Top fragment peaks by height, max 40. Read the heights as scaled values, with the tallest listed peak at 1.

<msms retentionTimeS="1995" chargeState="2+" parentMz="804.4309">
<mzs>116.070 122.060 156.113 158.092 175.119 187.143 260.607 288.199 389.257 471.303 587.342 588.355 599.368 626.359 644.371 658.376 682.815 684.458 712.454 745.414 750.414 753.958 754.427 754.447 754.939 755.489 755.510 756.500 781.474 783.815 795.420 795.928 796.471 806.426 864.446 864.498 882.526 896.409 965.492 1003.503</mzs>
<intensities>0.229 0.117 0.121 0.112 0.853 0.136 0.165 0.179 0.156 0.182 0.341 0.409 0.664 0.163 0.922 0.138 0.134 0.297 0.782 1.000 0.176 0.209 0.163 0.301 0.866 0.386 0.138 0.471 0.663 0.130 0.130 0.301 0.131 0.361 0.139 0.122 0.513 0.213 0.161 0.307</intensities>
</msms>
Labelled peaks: 158.092: y1-NH3 | 175.119: y1 | 288.199: y2 | 389.257: y3 | 471.303: b2 | 587.342: y5 | 599.368: b3 | 626.359: y6-H2O | 644.371: y6 | 684.458: a4 | 712.454: b4 | 745.414: y7 | 795.420: parent-H2O++ | 795.928: parent-NH3++ | 896.409: y8 | 1003.503: b7-H2O
Proposed peptides:
* [+229.1629]-IQQIC[+47.9847]TGPTTIR 0.90
Calculated monoisotopic mass: 1606.8551 Da; Precursor mass error: -4.9 ppm; Intensity explained: 51%; From protein: PKD_channel domain-containing protein (HaLaN_04133, A0A699YFV8); Position in protein: 855-866; Neutral mass: 1606.847 Da

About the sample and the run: Experimental condition: organism: Haematococcus pluvialis; material: extracellular vesicles from culture medium; treatment: high light (350 µmol/m2/s) and sodium acetate (45 mM) stress; extract: exosome protein extraction kit, tryptic peptides; method: TMT labelling, HPLC fractionation, LC-MS/MS. The peptides come from proteins digested with trypsin.